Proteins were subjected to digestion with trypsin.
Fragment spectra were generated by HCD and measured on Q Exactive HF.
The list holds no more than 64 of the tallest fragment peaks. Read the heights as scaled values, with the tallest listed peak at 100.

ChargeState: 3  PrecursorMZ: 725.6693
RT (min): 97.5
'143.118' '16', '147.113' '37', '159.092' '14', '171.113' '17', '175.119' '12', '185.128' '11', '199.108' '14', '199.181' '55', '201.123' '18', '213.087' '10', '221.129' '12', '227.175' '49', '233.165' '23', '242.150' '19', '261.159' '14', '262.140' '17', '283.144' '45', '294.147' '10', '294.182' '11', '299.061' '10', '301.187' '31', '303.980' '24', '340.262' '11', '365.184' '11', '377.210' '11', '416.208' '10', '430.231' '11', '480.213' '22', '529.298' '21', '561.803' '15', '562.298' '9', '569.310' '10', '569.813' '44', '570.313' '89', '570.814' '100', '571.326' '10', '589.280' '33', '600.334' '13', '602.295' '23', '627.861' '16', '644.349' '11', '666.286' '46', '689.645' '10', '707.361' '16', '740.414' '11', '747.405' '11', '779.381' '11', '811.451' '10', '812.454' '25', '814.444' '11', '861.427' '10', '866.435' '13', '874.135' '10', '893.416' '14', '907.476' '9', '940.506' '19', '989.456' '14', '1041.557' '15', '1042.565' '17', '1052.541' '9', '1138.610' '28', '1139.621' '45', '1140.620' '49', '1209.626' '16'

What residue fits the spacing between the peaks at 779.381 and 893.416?
gap=114.035; residue=asparagine (N); residue mass=114.043

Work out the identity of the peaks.
y1 = 147.113; y2 = 294.147; y3 = 365.184; y4 = 480.213; y5 = 666.286; y6 = 779.381; y7 = 893.416; b2 = 227.175; b3 = 340.262; b8 = 861.427; y3-CH4SO = 301.187; y5-CH4SO = 602.295; y8-CH4SO = 989.456; a2 = 199.181; int LAG = 242.150; Imm-W = 159.092

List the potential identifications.
LLLAGYDDFNC[Carbamidomethyl]NIWDAM[Oxidation]K (0.99)

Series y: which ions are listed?
y1, y2, y3, y4, y5, y6 and y7.

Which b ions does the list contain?
b2, b3 and b8.